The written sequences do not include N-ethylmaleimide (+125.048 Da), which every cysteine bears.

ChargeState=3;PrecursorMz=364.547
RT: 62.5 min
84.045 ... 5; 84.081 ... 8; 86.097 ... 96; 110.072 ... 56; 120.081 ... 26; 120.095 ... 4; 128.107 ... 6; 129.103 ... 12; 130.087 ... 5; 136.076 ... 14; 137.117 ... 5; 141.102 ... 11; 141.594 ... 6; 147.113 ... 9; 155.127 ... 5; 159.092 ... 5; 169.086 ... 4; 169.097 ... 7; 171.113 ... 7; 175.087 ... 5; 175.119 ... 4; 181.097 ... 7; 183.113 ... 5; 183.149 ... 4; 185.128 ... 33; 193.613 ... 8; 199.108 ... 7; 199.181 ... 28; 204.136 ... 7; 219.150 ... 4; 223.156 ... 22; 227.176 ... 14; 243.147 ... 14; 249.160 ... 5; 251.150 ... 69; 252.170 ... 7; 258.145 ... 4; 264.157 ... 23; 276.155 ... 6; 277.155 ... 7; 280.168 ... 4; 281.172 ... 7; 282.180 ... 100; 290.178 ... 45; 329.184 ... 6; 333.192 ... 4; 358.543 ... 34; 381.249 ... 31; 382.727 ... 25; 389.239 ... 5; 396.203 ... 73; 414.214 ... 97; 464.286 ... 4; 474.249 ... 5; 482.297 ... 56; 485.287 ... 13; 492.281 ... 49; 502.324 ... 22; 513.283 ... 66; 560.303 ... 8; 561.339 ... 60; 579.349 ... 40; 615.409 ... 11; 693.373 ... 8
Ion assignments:
185.13,y1 +R[+10.0083]
282.18,y2 +P
141.59,y2^2
381.25,y3 +V
482.30,y4 +T
579.35,y5 +P
290.18,y5^2
251.15,b2 +HL
414.21,b3 +Y
513.28,b4 +V
464.29,y4-H2O
561.34,y5-H2O
281.17,y5-H2O^2
396.20,b3-H2O
693.37,b6-H2O
223.16,a2
485.29,a4
358.54,precursor-H2O^3
171.11,internal PT-CO
181.10,internal PT-H2O
199.11,internal PT
249.16,internal LY-CO
277.16,internal LY
86.10,imm(L/I)
110.07,imm(H)
136.08,imm(Y)
Match: HLYVPTVPR[+10.0083] - very strong
Modifications: a heavy SILAC label on R9; Chemical formula: C45[13C]6H80N10[15N]4O12; Calculated mass: 1090.6163 Da; Matched intensity: 71%; Bond coverage: 7 of 8; Source protein: transketolase (Tkt, Q9VHN7); Position in protein: 590-598

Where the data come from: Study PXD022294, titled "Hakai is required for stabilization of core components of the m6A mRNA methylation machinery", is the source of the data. The sample was sourced from Drosophila melanogaster. Sample details: strain: S2R+; material: cells; silac mix: Hakai knockdown (heavy) vs lacZ control knockdown (light), forward. The protease here was trypsin. MS/MS on Q Exactive Plus, fragmentation by HCD.